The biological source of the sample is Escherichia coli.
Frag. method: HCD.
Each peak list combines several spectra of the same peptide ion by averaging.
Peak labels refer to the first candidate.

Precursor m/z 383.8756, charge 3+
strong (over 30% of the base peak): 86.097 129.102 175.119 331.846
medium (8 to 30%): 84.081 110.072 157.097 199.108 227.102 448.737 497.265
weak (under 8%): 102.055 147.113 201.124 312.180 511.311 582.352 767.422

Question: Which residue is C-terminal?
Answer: Arginine [R].

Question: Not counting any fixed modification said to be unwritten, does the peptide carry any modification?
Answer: None to report.

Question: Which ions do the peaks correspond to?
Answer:
175.119,y1 +R
312.180,y2 +H
511.311,y4 +KA
582.352,y5 +A
448.737,y8++ +EAN
497.265,y9++ +P
331.846,y9+++
157.097,b2 +GV
129.102,a2
199.108,internal PE-CO
227.102,internal PE
84.081,Imm-K-NH3
102.055,Imm-E
110.072,Imm-H

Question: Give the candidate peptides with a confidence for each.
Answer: GVPEANAKAHR (firm, 99%)